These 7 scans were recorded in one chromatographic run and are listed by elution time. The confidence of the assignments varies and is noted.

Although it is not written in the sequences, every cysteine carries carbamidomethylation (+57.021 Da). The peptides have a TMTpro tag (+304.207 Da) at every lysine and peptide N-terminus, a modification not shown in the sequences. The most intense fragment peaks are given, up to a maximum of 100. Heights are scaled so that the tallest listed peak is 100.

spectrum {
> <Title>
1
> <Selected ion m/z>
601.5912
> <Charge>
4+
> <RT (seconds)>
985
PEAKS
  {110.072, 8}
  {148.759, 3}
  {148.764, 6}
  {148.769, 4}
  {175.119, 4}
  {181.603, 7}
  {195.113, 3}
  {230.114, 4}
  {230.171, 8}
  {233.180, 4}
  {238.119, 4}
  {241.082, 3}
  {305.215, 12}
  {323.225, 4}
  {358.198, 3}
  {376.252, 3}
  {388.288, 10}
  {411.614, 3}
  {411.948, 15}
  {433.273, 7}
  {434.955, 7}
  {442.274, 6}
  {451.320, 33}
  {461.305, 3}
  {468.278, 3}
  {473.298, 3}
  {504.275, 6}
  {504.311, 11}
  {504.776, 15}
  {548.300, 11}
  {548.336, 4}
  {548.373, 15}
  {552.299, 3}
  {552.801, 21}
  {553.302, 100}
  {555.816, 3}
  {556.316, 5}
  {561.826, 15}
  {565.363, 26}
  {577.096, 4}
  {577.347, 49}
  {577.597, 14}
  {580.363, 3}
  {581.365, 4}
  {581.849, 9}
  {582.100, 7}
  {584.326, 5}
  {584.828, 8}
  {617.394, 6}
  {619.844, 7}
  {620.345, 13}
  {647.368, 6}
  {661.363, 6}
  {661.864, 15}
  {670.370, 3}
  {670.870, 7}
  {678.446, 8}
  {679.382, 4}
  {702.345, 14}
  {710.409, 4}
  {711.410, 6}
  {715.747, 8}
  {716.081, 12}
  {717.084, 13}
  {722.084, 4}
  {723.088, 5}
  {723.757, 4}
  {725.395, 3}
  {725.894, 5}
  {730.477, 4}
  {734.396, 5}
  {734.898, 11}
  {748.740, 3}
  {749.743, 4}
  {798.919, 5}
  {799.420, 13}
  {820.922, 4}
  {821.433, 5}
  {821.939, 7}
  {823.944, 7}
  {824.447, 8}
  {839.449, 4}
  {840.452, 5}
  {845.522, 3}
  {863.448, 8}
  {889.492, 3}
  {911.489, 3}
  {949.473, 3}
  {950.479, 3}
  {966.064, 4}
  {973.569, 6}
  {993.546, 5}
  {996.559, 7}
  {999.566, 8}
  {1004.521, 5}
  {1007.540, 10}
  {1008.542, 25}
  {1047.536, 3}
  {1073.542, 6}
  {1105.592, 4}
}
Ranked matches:
1. QALLNEHGATQEQLNK with an M+1 precursor (0.99)
Peaks accounted for: {"imm(H)": 110.072, "int. GAT": 230.114, "tag ion": 305.215, "b1": 433.273, "y1": 451.320, "y5(2+)": 468.278, "b2": 504.311, "y2-NH3": 548.336, "b7(2+)": 555.816, "b7(2+)+i": 556.316, "y2": 565.363, "b8(2+)": 584.326, "b8(2+)+i": 584.828, "b3": 617.394, "b9(2+)": 619.844, "b9(2+)+i": 620.345, "b10-H2O(2+)": 661.363, "b10-H2O(2+)+i": 661.864, "b10(2+)": 670.370, "b10(2+)+i": 670.870, "y3": 678.446, "b11-H2O(2+)": 725.395, "b11-H2O(2+)+i": 725.894, "b4": 730.477, "b11(2+)": 734.396, "b11(2+)+i": 734.898, "b12(2+)": 798.919, "b12(2+)+i": 799.420, "b6": 973.569}

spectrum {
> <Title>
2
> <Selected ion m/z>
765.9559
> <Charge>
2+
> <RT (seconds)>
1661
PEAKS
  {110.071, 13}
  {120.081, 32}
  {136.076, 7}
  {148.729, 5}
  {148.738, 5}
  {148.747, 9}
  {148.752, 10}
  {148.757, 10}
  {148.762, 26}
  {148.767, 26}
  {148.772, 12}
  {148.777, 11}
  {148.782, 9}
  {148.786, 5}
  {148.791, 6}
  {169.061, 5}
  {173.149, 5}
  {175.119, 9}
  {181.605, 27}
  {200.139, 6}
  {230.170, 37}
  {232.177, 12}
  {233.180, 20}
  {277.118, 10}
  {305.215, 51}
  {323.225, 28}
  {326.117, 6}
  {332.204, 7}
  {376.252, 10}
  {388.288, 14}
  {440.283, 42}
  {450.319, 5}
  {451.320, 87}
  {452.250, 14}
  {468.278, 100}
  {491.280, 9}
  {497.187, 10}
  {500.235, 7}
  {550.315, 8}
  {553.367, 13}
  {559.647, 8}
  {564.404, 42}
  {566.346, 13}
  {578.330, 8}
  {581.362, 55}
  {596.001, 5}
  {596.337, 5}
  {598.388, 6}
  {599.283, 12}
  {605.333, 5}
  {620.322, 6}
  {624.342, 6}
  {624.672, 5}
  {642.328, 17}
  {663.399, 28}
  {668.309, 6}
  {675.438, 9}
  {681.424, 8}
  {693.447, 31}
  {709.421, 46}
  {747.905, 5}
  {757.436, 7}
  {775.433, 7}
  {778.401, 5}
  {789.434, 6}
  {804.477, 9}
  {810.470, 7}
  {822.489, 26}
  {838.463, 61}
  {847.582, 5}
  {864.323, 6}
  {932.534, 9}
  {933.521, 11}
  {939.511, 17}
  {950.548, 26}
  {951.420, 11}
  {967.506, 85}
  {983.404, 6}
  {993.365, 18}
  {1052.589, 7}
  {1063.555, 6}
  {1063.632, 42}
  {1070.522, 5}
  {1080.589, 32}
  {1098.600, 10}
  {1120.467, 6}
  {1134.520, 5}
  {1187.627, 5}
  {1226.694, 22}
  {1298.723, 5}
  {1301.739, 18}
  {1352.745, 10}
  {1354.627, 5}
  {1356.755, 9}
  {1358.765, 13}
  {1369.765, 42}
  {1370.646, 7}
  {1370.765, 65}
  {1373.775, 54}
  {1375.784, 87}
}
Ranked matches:
1. YLQEELK (0.99)
Peaks accounted for: {"imm(Y)": 136.076, "tag ion": 305.215, "a1": 440.283, "y1": 451.320, "b1": 468.278, "int. LQEE": 500.235, "a2": 553.367, "y2": 564.404, "b2": 581.362, "y3-H2O": 675.438, "a3": 681.424, "y3": 693.447, "b3": 709.421, "p-NH3(2+)": 757.436, "y4-H2O": 804.477, "a4": 810.470, "y4": 822.489, "b4": 838.463, "y5-H2O": 932.534, "y5-NH3": 933.521, "a5": 939.511, "y5": 950.548, "b5": 967.506, "a6": 1052.589, "b6-NH3": 1063.555, "y6": 1063.632, "b6": 1080.589}

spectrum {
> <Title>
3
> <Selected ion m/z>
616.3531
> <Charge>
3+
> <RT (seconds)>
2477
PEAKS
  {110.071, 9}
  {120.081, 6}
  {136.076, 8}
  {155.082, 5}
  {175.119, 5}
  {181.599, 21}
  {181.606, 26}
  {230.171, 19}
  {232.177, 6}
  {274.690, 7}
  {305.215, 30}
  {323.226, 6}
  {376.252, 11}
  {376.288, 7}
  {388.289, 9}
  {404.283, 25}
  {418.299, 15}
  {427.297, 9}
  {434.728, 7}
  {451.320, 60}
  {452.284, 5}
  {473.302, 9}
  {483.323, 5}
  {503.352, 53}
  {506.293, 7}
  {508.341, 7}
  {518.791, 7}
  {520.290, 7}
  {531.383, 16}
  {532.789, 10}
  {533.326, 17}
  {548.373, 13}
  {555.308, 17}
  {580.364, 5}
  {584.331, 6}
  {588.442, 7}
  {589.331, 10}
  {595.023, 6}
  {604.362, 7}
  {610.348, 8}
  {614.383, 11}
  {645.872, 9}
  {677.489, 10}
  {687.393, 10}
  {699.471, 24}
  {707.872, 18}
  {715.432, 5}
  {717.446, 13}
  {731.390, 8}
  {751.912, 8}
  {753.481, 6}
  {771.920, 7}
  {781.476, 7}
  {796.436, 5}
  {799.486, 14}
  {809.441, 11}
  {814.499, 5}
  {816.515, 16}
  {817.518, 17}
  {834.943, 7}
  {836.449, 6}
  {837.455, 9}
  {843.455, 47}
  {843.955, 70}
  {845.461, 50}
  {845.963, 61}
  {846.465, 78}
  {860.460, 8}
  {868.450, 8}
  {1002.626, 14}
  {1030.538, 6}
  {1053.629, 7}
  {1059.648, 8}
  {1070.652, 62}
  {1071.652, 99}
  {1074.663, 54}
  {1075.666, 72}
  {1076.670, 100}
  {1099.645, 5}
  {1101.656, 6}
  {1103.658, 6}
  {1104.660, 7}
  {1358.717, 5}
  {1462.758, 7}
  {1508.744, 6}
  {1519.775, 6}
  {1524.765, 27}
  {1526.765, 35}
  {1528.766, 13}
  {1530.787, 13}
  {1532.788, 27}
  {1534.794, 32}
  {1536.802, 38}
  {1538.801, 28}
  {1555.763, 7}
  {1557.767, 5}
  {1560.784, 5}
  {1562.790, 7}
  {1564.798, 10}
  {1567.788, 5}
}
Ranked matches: not identified

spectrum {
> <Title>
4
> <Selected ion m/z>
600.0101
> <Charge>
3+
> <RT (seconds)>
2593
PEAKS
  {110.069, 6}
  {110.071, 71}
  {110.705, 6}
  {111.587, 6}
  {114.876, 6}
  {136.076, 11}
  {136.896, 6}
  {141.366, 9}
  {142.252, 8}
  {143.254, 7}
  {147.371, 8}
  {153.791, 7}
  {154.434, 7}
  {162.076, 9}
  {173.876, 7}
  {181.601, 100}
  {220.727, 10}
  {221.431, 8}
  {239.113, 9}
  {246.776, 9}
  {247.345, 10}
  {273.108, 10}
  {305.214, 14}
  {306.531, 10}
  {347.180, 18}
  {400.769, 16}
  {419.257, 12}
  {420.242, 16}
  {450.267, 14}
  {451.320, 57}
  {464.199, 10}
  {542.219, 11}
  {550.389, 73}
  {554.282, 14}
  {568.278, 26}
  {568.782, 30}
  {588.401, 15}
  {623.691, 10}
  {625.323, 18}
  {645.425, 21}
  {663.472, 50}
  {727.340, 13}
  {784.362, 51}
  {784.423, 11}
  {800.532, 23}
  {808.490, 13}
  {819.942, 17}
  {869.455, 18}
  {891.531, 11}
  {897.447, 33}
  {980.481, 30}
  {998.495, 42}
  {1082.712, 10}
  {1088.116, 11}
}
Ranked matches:
1. DFCGLTHLVK (0.99)
Peaks accounted for: {"imm(H)": 110.071, "int. TH": 239.113, "tag ion": 305.214, "y4(2+)": 400.769, "b1": 420.242, "y1": 451.320, "y2": 550.389, "b7(2+)": 568.278, "b7(2+)+i": 568.782, "y3": 663.472, "b3": 727.340, "b4": 784.362, "y4": 800.532, "a5": 869.455, "b5": 897.447, "b6-H2O": 980.481, "b6": 998.495}

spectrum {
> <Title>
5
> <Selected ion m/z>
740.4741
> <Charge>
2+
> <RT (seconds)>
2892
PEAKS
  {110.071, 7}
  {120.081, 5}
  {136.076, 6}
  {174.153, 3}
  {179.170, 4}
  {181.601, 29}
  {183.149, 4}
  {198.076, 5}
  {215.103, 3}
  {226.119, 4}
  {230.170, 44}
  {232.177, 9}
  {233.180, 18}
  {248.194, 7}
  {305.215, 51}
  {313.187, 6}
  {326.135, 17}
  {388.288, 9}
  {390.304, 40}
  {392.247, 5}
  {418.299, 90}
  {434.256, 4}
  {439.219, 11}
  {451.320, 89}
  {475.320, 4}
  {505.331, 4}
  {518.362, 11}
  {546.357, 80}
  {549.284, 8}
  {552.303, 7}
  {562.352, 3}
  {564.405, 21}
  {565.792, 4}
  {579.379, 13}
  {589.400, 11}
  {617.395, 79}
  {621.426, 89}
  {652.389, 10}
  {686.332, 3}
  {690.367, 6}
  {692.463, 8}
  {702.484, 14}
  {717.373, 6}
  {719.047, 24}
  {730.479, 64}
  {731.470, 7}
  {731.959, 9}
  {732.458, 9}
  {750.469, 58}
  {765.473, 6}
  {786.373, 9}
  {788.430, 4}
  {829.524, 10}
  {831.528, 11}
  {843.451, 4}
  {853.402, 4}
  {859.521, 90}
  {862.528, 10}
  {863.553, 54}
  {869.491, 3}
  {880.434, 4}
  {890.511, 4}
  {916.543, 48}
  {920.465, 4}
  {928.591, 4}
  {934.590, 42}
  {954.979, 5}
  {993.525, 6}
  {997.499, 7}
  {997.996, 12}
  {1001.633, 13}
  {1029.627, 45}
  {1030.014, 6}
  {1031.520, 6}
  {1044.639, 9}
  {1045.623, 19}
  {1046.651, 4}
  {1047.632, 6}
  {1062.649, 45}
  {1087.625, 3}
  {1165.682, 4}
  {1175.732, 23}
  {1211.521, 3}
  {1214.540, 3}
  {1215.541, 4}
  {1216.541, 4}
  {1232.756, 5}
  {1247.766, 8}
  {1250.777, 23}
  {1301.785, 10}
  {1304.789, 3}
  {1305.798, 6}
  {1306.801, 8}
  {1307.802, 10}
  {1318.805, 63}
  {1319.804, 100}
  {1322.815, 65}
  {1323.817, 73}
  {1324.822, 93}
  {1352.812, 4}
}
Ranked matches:
1. LQALEGLK (0.99)
Peaks accounted for: {"tag ion": 305.215, "int. QAL": 313.187, "a1": 390.304, "b1": 418.299, "y1": 451.320, "a2": 518.362, "b2": 546.357, "y2": 564.405, "a3": 589.400, "b3": 617.395, "y3": 621.426, "a4": 702.484, "b4": 730.479, "p-H2O(2+)": 731.470, "p-NH3(2+)": 731.959, "y4-H2O": 732.458, "y4": 750.469, "a5": 831.528, "b5": 859.521, "y5": 863.553, "b6": 916.543, "y6": 934.590, "a7": 1001.633, "b7": 1029.627, "y7-H2O": 1044.639, "y7-NH3": 1045.623, "y7": 1062.649}

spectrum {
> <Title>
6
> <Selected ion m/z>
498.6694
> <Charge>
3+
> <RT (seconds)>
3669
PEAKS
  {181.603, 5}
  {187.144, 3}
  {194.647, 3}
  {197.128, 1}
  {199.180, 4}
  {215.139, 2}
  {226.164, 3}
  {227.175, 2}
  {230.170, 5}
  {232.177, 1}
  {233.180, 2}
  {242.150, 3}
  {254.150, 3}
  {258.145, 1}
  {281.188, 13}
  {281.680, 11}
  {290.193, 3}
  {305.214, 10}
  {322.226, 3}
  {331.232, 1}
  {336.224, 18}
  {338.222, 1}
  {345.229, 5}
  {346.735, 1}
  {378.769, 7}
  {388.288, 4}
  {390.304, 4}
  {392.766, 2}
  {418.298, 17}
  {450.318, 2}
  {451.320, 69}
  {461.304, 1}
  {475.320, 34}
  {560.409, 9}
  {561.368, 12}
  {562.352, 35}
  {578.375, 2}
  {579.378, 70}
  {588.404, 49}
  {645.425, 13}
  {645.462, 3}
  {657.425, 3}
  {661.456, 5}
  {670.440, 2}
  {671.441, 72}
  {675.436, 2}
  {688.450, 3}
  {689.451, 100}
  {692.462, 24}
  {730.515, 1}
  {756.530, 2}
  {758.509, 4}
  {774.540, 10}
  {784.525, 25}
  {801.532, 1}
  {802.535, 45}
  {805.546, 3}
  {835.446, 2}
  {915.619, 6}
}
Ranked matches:
1. LGLTLLQK (0.99)
Peaks accounted for: {"int. LT-CO": 187.144, "int. LT-H2O": 197.128, "int. LL-CO": 199.180, "int. LT": 215.139, "y1(2+)": 226.164, "int. LL": 227.175, "int. LQ": 242.150, "y2-NH3(2+)": 281.680, "y2(2+)": 290.193, "tag ion": 305.214, "y3-NH3(2+)": 338.222, "y3(2+)": 346.735, "a1": 390.304, "b1": 418.298, "y1": 451.320, "b2": 475.320, "a3": 560.409, "y2-H2O": 561.368, "y2-NH3": 562.352, "y2": 579.378, "b3": 588.404, "a4": 661.456, "b4-H2O": 671.441, "y3-NH3": 675.436, "b4": 689.451, "y3": 692.462, "a5": 774.540, "b5-H2O": 784.525, "b5": 802.535, "y4": 805.546, "b6": 915.619}

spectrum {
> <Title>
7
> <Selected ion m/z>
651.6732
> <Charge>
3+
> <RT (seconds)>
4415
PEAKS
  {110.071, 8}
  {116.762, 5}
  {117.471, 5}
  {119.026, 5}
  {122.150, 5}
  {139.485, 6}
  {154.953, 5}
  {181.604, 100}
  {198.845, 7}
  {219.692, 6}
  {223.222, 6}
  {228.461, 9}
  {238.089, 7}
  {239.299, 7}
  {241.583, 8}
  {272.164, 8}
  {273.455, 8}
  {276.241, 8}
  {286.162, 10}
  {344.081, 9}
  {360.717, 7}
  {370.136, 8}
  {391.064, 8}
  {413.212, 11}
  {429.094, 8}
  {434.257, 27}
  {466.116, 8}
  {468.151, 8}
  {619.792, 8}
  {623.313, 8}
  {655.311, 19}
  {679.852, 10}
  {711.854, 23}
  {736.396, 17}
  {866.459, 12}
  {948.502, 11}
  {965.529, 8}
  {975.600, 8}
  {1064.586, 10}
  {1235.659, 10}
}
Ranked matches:
1. EHM(+15.99)GNVVEALIALTN and a sodium ion in place of a proton (+21.982 Da), position not fixed by the fragments (0.90)
Peaks accounted for: {"imm(H)": 110.071, "b2(2+)": 286.162, "b1": 434.257, "b8(2+)": 619.792, "b9(2+)": 655.311, "b10(2+)": 711.854, "y8": 866.459, "y9-NH3": 948.502, "y9": 965.529, "y10": 1064.586, "y12": 1235.659}

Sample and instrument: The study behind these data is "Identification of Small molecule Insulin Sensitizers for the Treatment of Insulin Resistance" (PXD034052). The analysed material came from Mus musculus. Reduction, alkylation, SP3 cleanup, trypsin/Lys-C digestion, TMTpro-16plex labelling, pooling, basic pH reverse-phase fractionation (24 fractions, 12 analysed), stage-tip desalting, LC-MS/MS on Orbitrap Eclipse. The sample: multiplex: pooled TMTpro-16plex channels of mixed experimental conditions. Digest: trypsin. Instrument used: Orbitrap Eclipse. Fragmentation used: HCD.